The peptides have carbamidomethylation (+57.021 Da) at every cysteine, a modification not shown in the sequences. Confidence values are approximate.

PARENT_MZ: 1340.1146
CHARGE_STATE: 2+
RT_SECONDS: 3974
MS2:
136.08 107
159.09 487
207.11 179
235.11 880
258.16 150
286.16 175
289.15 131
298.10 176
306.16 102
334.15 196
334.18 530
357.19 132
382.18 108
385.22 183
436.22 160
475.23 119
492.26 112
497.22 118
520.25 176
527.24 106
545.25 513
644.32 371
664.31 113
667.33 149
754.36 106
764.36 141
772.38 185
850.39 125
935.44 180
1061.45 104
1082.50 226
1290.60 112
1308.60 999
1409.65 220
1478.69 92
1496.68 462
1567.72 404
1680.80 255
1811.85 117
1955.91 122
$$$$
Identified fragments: y3 (385.22); y4 (545.25); y5 (644.32); y6 (772.38); y7 (935.44); y8 (1082.50); y10 (1308.60); y11 (1409.65); y12 (1496.68); y13 (1567.72); y14 (1680.80); y15 (1811.85); y17 (1955.91); b2 (235.11); b3 (334.18); b4 (520.25); b5 (667.33); y4-18 (527.24); y6-18 (754.36); y10-18 (1290.60); b8-18 (850.39); a2 (207.11); a4 (492.26); VW-28 internal (258.16); VW internal (286.16); CH internal (298.10); WF-28 internal (306.16); WF internal (334.15); AVW internal (357.19); PEFYQV internal (764.36); immonium Y (136.08); immonium W (159.09)
Possible sequences:
#1 YAVWFGGSMLASTPEFYQVCHTK (confidence 90%)
Formula: C124H175N29O34S2
Theoretical neutral mass: 2678.2298 Da
Precursor mass error: -5.6 ppm
Share of listed intensity explained: 90%
Species: Homo sapiens
Order taken from the database: Y1-A2, G7-S8, P14-E15, H21-K23

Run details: The sample derives from Homo sapiens. Sample details: clinical group: histologically normal; time: adult; material: CD4+ T cells; extract: basic reversed-phase peptide fractionation; method: basic reversed-phase fractionation, LTQ Orbitrap Elite; fraction: 02. Digest: trypsin. Fragment ions were generated by HCD.